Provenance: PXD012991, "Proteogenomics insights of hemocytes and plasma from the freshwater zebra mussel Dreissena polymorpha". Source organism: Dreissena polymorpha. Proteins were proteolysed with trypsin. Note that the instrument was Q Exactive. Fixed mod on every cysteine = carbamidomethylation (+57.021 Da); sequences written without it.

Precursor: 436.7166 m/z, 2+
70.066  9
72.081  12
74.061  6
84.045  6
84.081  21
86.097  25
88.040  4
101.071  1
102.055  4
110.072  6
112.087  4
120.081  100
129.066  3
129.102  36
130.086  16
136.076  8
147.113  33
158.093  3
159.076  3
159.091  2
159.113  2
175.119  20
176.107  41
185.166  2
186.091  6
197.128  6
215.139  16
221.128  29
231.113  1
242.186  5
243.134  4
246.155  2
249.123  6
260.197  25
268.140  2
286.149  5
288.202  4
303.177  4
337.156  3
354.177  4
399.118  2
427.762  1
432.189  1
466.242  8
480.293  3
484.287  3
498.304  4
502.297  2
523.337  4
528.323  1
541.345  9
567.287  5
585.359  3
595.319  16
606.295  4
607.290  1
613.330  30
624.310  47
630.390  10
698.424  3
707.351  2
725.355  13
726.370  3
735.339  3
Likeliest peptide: FTGTYQR
Probability: 99%
Modified residues: none
Calculated mass: 871.4188 Da
Precursor mass error: -0.2 ppm
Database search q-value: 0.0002
Measured neutral mass: 871.419 Da
Order not fixed by the main ion series: none
Assignments:
70.066  9 [n/a]
72.081  12 [n/a]
74.061  6 [immonium T]
84.045  6 [immonium Q-17]
84.081  21 [n/a]
86.097  25 [n/a]
88.040  4 [n/a]
101.071  1 [immonium Q]
102.055  4 [n/a]
110.072  6 [n/a]
112.087  4 [immonium R-17]
120.081  100 [immonium F]
129.066  3 [n/a]
129.102  36 [n/a]
130.086  16 [n/a]
136.076  8 [immonium Y]
147.113  33 [n/a]
158.093  3 [y1-17]
159.076  3 [n/a]
159.091  2 [n/a]
159.113  2 [n/a]
175.119  20 [y1]
176.107  41 [n/a]
185.166  2 [n/a]
186.091  6 [n/a]
197.128  6 [n/a]
215.139  16 [n/a]
221.128  29 [a2]
231.113  1 [b2-18]
242.186  5 [n/a]
243.134  4 [n/a]
246.155  2 [n/a]
249.123  6 [b2]
260.197  25 [n/a]
268.140  2 [n/a]
286.149  5 [y2-17]
288.202  4 [n/a]
303.177  4 [y2]
337.156  3 [n/a]
354.177  4 [y6-18^2]
399.118  2 [n/a]
427.762  1 [n/a]
432.189  1 [n/a]
466.242  8 [y3]
480.293  3 [n/a]
484.287  3 [n/a]
498.304  4 [n/a]
502.297  2 [n/a]
523.337  4 [n/a]
528.323  1 [n/a]
541.345  9 [n/a]
567.287  5 [y4]
585.359  3 [n/a]
595.319  16 [n/a]
606.295  4 [y5-18]
607.290  1 [y5-17]
613.330  30 [n/a]
624.310  47 [y5]
630.390  10 [n/a]
698.424  3 [n/a]
707.351  2 [y6-18]
725.355  13 [y6]
726.370  3 [n/a]
735.339  3 [n/a]